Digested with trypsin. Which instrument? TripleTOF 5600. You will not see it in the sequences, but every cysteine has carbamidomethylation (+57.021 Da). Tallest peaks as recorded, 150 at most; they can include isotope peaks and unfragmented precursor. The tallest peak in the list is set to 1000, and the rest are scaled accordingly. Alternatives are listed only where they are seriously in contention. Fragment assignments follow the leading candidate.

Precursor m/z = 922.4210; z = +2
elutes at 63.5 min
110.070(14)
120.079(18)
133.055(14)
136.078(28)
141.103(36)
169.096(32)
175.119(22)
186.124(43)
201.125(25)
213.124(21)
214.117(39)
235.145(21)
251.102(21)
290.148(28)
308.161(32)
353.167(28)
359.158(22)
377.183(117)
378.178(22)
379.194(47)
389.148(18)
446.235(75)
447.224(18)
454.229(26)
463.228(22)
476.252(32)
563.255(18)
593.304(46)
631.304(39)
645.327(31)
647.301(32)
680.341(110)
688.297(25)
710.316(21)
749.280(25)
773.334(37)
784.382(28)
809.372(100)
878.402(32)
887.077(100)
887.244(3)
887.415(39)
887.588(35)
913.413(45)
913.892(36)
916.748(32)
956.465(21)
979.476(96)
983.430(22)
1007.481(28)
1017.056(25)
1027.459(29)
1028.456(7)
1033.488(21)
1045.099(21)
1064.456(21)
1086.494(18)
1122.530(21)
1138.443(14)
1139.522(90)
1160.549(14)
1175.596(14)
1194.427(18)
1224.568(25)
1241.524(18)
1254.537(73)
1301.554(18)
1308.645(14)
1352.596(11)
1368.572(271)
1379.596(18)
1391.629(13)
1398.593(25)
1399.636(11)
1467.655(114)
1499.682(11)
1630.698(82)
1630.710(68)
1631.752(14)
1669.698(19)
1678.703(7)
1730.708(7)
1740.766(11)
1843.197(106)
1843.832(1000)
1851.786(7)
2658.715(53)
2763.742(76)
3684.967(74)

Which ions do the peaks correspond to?
imm. F	120.079
imm. Y	136.078
y1	175.119
a2	186.124
b2	214.117
y2	290.148
b3	377.183
y4	446.235
b4	476.252
y5	593.304
y6	680.341
b6-NH3	688.297
y7	809.372
precursor-H2O²⁺	913.413
precursor-NH3²⁺	913.892
y9	979.476
y10	1139.522
y11	1254.537
y12	1368.572
b12	1398.593
y13	1467.655
y14	1630.710
b15	1669.698
precursor	1843.832

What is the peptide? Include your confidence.
NVYVNDCGLESFGVDR, 99%

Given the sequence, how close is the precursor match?
The error is +3.7 ppm relative to the theoretical m/z of 922.4176.

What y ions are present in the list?
y1, y2, y4, y5, y6, y7, y9, y10, y11, y12, y13 and y14.

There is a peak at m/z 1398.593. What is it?
m/z: 1398.593 | Ion: b12 | Description: the first 12 residues (NVYVNDCGLESF), charge 1+

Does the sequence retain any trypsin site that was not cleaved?
Missed sites: 0.